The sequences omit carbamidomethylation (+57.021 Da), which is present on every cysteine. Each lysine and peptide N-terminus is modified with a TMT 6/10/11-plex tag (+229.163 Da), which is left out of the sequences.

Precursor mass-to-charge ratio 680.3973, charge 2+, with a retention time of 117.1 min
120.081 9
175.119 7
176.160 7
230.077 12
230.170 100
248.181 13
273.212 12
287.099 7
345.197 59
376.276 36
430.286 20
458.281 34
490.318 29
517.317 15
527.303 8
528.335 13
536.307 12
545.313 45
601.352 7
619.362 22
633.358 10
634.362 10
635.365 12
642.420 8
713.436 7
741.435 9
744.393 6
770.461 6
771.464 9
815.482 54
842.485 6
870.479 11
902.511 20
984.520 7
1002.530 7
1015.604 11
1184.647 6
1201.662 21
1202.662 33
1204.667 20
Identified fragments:
m/z 376.276: y1 +K
m/z 490.318: y2 +N
m/z 619.362: y3 +E
m/z 815.482: y5 +PV
m/z 902.511: y6 +S
m/z 1015.604: y7 +L
m/z 345.197: b1 +D
m/z 458.281: b2 +L
m/z 545.313: b3 +S
m/z 741.435: b5 +PV
m/z 870.479: b6 +E
m/z 984.520: b7 +N
m/z 601.352: y3-H2O
m/z 527.303: b3-H2O
m/z 430.286: a2
m/z 517.317: a3
m/z 713.436: a5
m/z 842.485: a6
m/z 230.170: cleaved tag
Likeliest peptide: DLSPVENK (confidence 99%)
Mods: only the fixed ones | Formula: C54[13C]8H104N12[15N]2O19 | Mass error: -0.8 ppm | Backbone bonds with an ion: 6 of 7 | Protein: Protein PRRC2C (PRRC2C, Q9Y520) | Measured neutral mass: 1358.780 Da | Termini: one end was not made by the enzyme | Residues whose order the peaks leave open: P4-V5

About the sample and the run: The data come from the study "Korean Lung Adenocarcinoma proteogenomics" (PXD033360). Organism: Homo sapiens. Recorded for this sample: material: lung tissue; clinical group: never-smoker lung adenocarcinoma without EGFR or ALK alteration; extract: tryptic peptides, high-pH reversed-phase fraction, global proteome; fraction: 9. The protease used was trypsin. MS/MS on Q Exactive, fragmentation by HCD.